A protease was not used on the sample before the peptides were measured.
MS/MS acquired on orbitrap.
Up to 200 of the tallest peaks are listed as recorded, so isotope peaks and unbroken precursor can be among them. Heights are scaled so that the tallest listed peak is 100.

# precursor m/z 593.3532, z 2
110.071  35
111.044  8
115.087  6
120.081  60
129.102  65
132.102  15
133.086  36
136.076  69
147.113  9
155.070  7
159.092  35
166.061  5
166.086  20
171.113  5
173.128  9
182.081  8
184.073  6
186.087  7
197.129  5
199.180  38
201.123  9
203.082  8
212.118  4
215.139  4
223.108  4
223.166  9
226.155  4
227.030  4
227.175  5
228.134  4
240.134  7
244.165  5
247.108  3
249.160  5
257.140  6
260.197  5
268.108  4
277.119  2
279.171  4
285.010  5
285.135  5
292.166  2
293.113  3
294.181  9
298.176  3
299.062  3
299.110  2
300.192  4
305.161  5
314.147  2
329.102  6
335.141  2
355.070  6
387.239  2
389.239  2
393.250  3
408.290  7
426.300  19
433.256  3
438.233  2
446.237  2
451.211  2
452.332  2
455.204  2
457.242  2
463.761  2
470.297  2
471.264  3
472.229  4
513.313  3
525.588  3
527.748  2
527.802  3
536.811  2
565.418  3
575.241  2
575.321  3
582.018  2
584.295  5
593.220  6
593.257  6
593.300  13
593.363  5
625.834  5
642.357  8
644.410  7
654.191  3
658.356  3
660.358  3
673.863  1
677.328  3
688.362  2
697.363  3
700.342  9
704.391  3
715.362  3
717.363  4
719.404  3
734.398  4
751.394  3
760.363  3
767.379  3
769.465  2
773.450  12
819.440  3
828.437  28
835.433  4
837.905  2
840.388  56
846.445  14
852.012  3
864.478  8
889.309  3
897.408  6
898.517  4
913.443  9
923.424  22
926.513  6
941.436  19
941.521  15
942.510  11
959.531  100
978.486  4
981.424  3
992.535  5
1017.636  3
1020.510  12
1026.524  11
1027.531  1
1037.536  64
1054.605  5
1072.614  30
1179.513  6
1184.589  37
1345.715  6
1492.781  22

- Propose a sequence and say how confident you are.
  LLWERVEKL (confident, 99%)

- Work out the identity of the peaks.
  132.102 is y1+, 260.197 is y2+, 389.239 is y3+, 644.410 is y5+, 773.450 is y6+, 959.531 is y7+, 1072.614 is y8+, 536.811 is y8++, 227.175 is b2+, 926.513 is b7+, 463.761 is b7++, 1054.605 is b8+, 527.802 is b8++, 470.297 is y4-H2O+, 941.521 is y7-H2O+, 942.510 is y7-NH3+, 471.264 is y7-H2O++, 199.180 is a2+, 898.517 is a7+, 472.229 is internal-WER, 513.313 is internal-RVEK, 159.092 is imm. W

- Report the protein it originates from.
  Mitogen-activated protein kinase kinase kinase kinase 4 (MAP4K4, O95819), residues 663 to 671.

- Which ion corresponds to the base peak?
  The peak at m/z 959.531 is assigned to y7+, which represents the last 7 residues (WERVEKL), charge 1+.